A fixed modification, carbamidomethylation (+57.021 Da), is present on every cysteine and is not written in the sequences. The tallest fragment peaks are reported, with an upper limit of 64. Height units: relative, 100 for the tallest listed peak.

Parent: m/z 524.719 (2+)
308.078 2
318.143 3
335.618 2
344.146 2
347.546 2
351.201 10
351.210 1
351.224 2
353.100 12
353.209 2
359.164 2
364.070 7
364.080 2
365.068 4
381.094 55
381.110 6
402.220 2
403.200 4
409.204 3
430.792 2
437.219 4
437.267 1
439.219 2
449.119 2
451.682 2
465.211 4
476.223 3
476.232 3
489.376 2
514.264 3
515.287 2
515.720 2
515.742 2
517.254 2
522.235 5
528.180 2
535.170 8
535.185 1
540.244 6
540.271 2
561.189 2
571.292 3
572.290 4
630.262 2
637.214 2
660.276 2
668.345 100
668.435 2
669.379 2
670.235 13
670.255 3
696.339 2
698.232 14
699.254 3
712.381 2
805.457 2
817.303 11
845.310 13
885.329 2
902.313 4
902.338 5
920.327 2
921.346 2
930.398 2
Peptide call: Y[Phospho]HPGYFGK
Assignment confidence: confident
PTMs: phosphorylation on Y1 | Elemental formula: C48H62N11O14P | Theoretical neutral mass: 1047.4215 Da | Matched intensity: 70% | From protein: Large ribosomal subunit protein uL15 (RPL27A, P46776) | Taxon: Homo sapiens | Precursor neutral mass: 1047.423 Da | Residues whose order the peaks leave open: none
Assignments:
318.143 → internal PGY
351.201 → y3
353.100 → a2
381.094 → b2
403.200 → y7++
465.211 → internal PGYF
514.264 → y4
515.720 → precursor-H2O++
522.235 → internal PGYFG
535.170 → b4
571.292 → y5
668.345 → y6
670.235 → a5
698.232 → b5
817.303 → a6
845.310 → b6
902.313 → b7

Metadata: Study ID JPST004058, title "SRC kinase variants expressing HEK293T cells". The sample was taken from Homo sapiens. Protein digestion was performed with trypsin.